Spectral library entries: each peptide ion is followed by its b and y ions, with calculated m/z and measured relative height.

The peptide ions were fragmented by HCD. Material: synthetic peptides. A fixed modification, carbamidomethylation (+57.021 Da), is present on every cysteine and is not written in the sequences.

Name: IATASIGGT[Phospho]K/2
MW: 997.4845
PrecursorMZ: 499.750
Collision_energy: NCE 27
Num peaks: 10
147.11 18 y1
185.13 61 b2
286.18 12 b3
407.69 6 y8 2+
442.17 17 y4
555.25 9 y5
642.29 36 y6
713.32 30 y7
814.37 100 y8
885.41 47 y9

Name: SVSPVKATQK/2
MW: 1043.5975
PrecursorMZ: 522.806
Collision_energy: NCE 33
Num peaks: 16
147.11 61 y1
187.11 89 b2
274.14 24 b3
275.17 9 y2
337.71 4 y6 2+
376.22 12 y3
386.24 62 y7 2+
429.76 100 y8 2+
447.26 26 y4
479.29 4 y9 2+
575.35 46 y5
674.42 24 y6
770.44 4 b8
771.47 88 y7
858.50 92 y8
898.50 8 b9

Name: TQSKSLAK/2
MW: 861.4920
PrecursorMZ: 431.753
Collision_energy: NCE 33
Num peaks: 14
147.11 61 y1
218.15 26 y2
230.11 36 b2
317.15 6 b3
317.20 3 y6 2+
331.23 10 y3
381.23 4 y7 2+
418.27 30 y4
532.27 4 b5
546.36 12 y5
633.39 100 y6
645.36 4 b6
716.39 3 b7
761.45 8 y7

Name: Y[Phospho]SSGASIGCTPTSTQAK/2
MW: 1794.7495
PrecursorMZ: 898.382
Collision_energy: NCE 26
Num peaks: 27
147.11 3 y1
218.15 3 y2
331.07 5 b2
346.21 3 y3
418.10 2 b3
447.26 5 y4
475.12 3 b4
534.29 6 y5
546.16 15 b5
582.29 3 y11 2+
625.81 1 y12 2+
633.19 7 b6
635.34 1 y6
689.84 5 y14 2+
732.39 39 y7
733.35 14 y15 2+
746.28 12 b7
803.30 3 b8
833.44 20 y8
963.33 3 b9
993.47 12 y9
1050.49 100 y10
1064.38 5 b10
1163.57 18 y11
1250.60 37 y12
1321.64 4 y13
1378.66 5 y14

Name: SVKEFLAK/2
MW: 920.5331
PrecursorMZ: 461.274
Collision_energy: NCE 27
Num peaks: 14
147.11 27 y1
187.11 24 b2
218.15 16 y2
315.20 2 b3
331.23 5 y3
368.22 60 y6 2+
417.76 16 y7 2+
444.25 7 b4
478.30 14 y4
591.31 7 b5
607.34 41 y5
704.40 9 b6
735.44 100 y6
775.43 7 b7

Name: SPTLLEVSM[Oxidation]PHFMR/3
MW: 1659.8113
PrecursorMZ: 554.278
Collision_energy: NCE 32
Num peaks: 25
175.12 10 y1
185.09 29 b2
286.14 20 b3
295.65 5 y4 2+
306.16 10 y2
344.17 15 y5 2+
399.22 11 b4
417.69 7 y6 2+
453.23 20 y3
461.21 26 y7 2+
510.74 30 y8 2+
512.31 4 b5
575.26 31 y9 2+
590.29 9 y4
631.80 45 y10 2+
641.35 4 b6
687.34 100 y5
688.35 36 y11 2+
738.87 6 y12 2+
740.42 2 b7
834.37 10 y6
921.41 37 y7
1020.48 18 y8
1149.52 14 y9
1262.60 5 y10

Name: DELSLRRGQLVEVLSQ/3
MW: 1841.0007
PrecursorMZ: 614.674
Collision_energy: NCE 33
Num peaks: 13
147.08 100 y1
234.11 93 y2
245.08 6 b2
347.19 2 y3
358.16 1 b3
528.28 1 b9 2+
584.83 3 b10 2+
634.36 5 b11 2+
698.88 87 b12 2+
748.41 65 b13 2+
799.47 1 y14 2+
804.96 55 b14 2+
848.47 22 b15 2+

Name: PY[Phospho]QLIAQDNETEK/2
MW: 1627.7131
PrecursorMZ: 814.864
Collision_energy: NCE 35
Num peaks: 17
147.11 11 y1
276.16 7 y2
341.09 61 b2
377.20 19 y3
469.15 100 b3
506.25 8 y4
582.23 69 b4
620.29 18 y5
695.32 18 b5
735.32 13 y6
766.35 6 b6
863.37 8 y7
894.41 1 b7
934.41 37 y8
1047.50 19 y9
1160.58 9 y10
1288.64 3 y11

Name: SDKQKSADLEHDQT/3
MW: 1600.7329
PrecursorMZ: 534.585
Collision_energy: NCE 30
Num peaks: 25
120.07 26 y1
203.07 16 b2
230.11 19 b4 2+
248.12 13 y2
294.16 10 b5 2+
331.16 8 b3
337.68 12 b6 2+
363.15 4 y3
373.20 17 b7 2+
430.71 30 b8 2+
459.22 16 b4
500.21 14 y4
551.77 8 b10 2+
587.31 16 b5
620.30 34 b11 2+
629.25 9 y5
636.30 7 y11 2+
677.82 100 b12 2+
700.34 19 y12 2+
741.84 39 b13 2+
742.34 44 y6
857.36 14 y7
928.40 7 y8
1015.43 7 y9
1102.54 11 b10

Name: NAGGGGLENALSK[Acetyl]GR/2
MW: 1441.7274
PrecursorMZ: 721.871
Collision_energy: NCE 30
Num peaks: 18
175.12 15 y1
186.09 54 b2
232.14 37 y2
243.11 14 b3
402.25 21 y3
489.28 76 y4
527.26 5 b7
602.36 59 y5
629.33 7 y13 2+
664.85 6 y14 2+
673.40 45 y6
787.44 78 y7
916.48 100 y8
1029.57 34 y9
1086.59 39 y10
1143.61 35 y11
1200.63 39 y12
1257.65 72 y13

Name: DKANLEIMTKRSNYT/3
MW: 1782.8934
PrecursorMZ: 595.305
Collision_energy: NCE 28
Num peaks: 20
120.07 14 y1
244.13 12 b2
283.13 4 y2
315.17 6 b3
435.23 4 y7 2+
500.75 7 y8 2+
542.29 4 b5
557.29 40 y9 2+
621.81 8 y10 2+
671.34 13 b6
678.35 12 y11 2+
735.37 29 y12 2+
751.39 8 b13 2+
768.40 7 y6
770.89 100 y13 2+
784.42 8 b7
832.92 6 b14 2+
869.45 14 y7
1000.49 8 y8
1113.57 4 y9